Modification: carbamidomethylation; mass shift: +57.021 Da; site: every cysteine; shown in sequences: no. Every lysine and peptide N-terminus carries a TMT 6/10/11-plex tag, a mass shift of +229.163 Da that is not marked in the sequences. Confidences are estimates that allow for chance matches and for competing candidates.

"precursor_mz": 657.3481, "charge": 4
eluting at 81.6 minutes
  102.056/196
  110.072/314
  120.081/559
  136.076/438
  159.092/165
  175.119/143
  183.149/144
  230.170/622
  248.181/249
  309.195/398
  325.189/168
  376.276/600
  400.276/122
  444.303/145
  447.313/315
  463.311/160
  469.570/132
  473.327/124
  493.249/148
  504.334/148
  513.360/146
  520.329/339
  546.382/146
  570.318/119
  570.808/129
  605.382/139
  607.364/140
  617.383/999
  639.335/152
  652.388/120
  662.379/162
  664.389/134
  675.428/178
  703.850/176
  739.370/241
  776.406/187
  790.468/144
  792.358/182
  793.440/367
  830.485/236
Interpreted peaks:
m/z 376.28: y1 +K
m/z 463.31: y2 +S
m/z 520.33: y3 +G
m/z 617.38: y4 +P
m/z 309.20: y4^2+
m/z 444.30: b2 +IT
m/z 607.36: b3 +Y
m/z 664.39: b4 +G
m/z 793.44: b5 +E
m/z 325.19: PVQ internal
m/z 102.06: E immonium
m/z 120.08: F immonium
m/z 136.08: Y immonium
m/z 230.17: whole tag
Putative IDs:
  ITYGETGGNSPVQEFTVPGSK, strong
Modifications: only the fixed ones; Monoisotopic mass: 2625.3692 Da; Error: -2.2 ppm; Matched intensity: 54%; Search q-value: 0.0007; Taxon: Felis catus; Neutral mass: 2625.363 Da; Order not shown by the fragments: I1-T2, T6-V17

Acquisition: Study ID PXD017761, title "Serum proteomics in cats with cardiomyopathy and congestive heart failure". Species: Felis catus. Recorded for this sample: material: serum. The peptides come from proteins digested with trypsin. The experiment used Q Exactive as its mass spectrometer.